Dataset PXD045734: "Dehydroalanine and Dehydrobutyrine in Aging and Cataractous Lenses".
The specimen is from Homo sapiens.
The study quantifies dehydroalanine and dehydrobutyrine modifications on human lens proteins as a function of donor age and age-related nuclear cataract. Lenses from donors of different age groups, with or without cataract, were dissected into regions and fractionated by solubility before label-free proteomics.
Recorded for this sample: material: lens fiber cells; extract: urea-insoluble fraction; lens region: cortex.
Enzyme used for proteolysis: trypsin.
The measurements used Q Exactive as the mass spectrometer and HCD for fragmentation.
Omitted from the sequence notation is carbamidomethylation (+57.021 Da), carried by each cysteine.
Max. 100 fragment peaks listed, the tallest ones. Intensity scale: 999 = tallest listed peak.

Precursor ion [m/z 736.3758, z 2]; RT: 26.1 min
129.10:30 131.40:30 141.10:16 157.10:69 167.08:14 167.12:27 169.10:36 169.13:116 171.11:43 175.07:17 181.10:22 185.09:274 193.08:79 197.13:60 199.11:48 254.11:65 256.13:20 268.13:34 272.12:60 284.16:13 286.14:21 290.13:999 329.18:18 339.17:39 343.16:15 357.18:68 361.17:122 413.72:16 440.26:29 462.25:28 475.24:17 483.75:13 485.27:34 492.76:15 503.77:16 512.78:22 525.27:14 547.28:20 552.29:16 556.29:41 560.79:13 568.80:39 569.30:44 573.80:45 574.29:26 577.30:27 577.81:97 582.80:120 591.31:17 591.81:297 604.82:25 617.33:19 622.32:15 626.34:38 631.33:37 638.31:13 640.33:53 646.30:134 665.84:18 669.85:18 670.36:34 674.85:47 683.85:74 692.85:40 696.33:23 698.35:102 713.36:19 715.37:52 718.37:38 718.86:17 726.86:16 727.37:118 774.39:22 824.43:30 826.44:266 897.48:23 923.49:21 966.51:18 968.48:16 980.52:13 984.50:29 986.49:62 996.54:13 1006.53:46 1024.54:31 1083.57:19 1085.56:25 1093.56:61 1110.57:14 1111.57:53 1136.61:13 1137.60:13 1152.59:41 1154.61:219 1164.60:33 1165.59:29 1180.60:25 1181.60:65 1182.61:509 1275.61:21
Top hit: PVSREEKPTSAPSS
Confidence: firm, 99%
Alternatives: none found
PTMs: none
Formula: C61H102N18O24
Calculated mass: 1470.7314 Da
Error: +3.8 ppm
Backbone bonds with an ion: 12 of 13
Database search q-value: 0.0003
Protein match: Alpha-crystallin A chain (CRYAA, P02489)
Location: 160-173
Protein's organism: Homo sapiens
Termini: one end was not made by the enzyme
Order not fixed by the main ion series: P1-V2
Ion assignments: 193.08 (y2), 290.13 (y3), 361.17 (y4), 646.30 (y7), 774.39 (y8), 1275.61 (y12), 638.31 (y12++), 197.13 (b2), 284.16 (b3), 440.26 (b4), 569.30 (b5), 698.35 (b6), 826.44 (b7), 413.72 (b7++), 923.49 (b8), 462.25 (b8++), 1024.54 (b9), 512.78 (b9++), 1111.57 (b10), 556.29 (b10++), 1182.61 (b11), 591.81 (b11++), 640.33 (b12++), 683.85 (b13++), 175.07 (y2-H2O), 272.12 (y3-H2O), 343.16 (y4-H2O), 1006.53 (b9-H2O), 503.77 (b9-H2O++), 1093.56 (b10-H2O), 547.28 (b10-H2O++), 1164.60 (b11-H2O), 1165.59 (b11-NH3), 582.80 (b11-H2O++), 631.33 (b12-H2O++), 674.85 (b13-H2O++), 169.13 (a2), 670.36 (a6), 1154.61 (a11), 727.37 (precursor-H2O++), 141.10 (int. AP-CO), 157.10 (int. PS-CO), 167.08 (int. PS-H2O), 169.10 (int. AP), 171.11 (int. PT-CO), 181.10 (int. PT-H2O), 185.09 (int. PS), 199.11 (int. PT), 256.13 (int. SAP), 268.13 (int. PTS-H2O), 286.14 (int. PTS), 357.18 (int. PTSA)